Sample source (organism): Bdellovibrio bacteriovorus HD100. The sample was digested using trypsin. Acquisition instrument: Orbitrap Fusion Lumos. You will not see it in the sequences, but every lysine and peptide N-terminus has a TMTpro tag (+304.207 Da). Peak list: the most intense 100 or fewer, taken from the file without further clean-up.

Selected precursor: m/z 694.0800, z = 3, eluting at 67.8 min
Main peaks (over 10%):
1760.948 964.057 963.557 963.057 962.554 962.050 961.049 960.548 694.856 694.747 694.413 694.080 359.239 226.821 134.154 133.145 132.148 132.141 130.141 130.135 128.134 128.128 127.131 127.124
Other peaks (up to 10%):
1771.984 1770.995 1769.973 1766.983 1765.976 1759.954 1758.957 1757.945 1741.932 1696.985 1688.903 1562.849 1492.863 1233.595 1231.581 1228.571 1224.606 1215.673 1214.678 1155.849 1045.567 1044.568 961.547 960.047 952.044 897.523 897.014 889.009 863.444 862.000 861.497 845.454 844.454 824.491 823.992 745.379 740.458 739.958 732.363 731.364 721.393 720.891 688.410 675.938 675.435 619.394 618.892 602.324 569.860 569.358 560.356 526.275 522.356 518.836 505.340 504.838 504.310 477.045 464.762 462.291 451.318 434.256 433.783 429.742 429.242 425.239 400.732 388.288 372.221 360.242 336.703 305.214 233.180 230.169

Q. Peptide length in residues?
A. Number of residues: 13.

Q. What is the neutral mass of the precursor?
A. 2079.218 Da, calculated as (m/z − 1.00728) × 3.

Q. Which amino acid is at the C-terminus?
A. The residue is arginine (R).

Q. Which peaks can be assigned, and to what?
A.
359.239 → y3+ +ALR
602.324 → y5+ +QD
731.364 → y6+ +E
844.454 → y7+ +I
1044.568 → y9+ +TV
1214.678 → y11+ +GL
823.992 → y12++ +K
434.256 → b1+ +E
433.783 → b2++ +K
462.291 → b3++ +G
518.836 → b4++ +L
569.358 → b5++ +T
618.892 → b6++ +V
675.435 → b7++ +I
739.958 → b8++ +E
861.497 → b10++ +QD
897.014 → b11++ +A
560.356 → b5-H2O++
688.410 → parent-NH3+++
694.080 → parent+++
305.214 → cleaved tag
127.124 → reporter ion
127.131 → reporter ion
128.128 → reporter ion
128.134 → reporter ion
130.135 → reporter ion
130.141 → reporter ion
132.141 → reporter ion
132.148 → reporter ion
133.145 → reporter ion
134.154 → reporter ion
360.242 → y3+ 13C
569.860 → b5++ 13C
619.394 → b6++ 13C
675.938 → b7++ 13C
732.363 → y6+ 13C
740.458 → b8++ 13C
824.491 → y12++ 13C
845.454 → y7+ 13C
862.000 → b10++ 13C
897.523 → b11++ 13C
1045.567 → y9+ 13C
1215.673 → y11+ 13C

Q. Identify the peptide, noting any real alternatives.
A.
1) EKGLTVIEQDALR: 99%

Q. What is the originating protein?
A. Ribosomal RNA small subunit methyltransferase A (rsmA, Q6MQ47), residues 85 to 97.

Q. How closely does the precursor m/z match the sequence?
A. The theoretical value, m/z 694.0801, yields a relative error of -0.2 ppm.

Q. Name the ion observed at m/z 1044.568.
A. You are looking at y9+ at m/z 1044.568, which corresponds to the last 9 residues (TVIEQDALR), charge 1+.